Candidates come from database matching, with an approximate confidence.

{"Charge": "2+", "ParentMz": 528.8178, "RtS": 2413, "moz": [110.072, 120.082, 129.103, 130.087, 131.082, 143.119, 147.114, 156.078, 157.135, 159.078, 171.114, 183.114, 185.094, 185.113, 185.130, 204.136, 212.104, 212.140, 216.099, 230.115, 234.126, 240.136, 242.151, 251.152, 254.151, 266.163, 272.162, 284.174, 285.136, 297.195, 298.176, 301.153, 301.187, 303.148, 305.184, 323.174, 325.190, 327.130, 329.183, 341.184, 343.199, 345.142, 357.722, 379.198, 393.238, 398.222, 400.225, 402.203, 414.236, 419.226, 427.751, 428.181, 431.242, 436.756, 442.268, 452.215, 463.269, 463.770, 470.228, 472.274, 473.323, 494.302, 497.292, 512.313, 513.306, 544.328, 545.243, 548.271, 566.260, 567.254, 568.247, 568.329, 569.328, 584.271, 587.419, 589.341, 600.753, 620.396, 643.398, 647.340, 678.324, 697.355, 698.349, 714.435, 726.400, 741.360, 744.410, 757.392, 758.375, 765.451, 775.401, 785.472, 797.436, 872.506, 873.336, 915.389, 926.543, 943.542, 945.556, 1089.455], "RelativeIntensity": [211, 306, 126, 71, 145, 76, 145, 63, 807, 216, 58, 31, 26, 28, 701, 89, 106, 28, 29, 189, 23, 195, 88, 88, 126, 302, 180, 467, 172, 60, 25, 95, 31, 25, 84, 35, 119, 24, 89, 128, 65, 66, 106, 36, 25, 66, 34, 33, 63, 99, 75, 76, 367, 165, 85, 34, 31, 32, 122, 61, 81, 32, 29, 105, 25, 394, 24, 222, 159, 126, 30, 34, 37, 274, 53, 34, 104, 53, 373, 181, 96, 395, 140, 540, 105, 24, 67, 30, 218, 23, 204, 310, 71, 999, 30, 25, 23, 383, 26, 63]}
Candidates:
* LASAAVLFHK	99%
Modified residues: none
Formula: C50H81N13O12
Calculated monoisotopic mass: 1055.6128 Da
Share of listed intensity explained: 66%
Bonds covered: 9 of 9
Protein: Phenazine biosynthesis-like domain-containing protein (PBLD, P30039)
Location: 84-93
Organism: Homo sapiens
Residues whose order the peaks leave open: none
Peak identities: 110.07 is imm(H), 120.08 is imm(F), 129.10 is y1-H2O, 130.09 is y1-NH3, 131.08 is internal AS-CO, 143.12 is internal AV-CO, 147.11 is y1, 157.14 is a2, 159.08 is internal AS, 171.11 is internal AV, 185.13 is b2, 212.10 is internal ASA-H2O, 230.12 is internal ASA, 242.15 is internal AAV, 254.15 is b3-H2O, 266.16 is y2-H2O, 272.16 is b3, 284.17 is y2, 285.14 is internal FH, 301.15 is internal ASAA, 325.19 is b4-H2O, 329.18 is internal SAAV, 343.20 is b4, 357.72 is y6 2+, 393.24 is y7 2+, 398.22 is internal LFH, 414.24 is b5, 427.75 is y8-H2O 2+, 431.24 is y3, 436.76 is y8 2+, 463.27 is y9-H2O 2+, 463.77 is y9-H2O 2+ isotope, 472.27 is y9 2+, 497.29 is internal VLFH, 513.31 is b6, 544.33 is y4, 643.40 is y5, 714.44 is y6, 785.47 is y7, 872.51 is y8, 943.54 is y9

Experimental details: The sample comes from Homo sapiens. Dissociation method: HCD.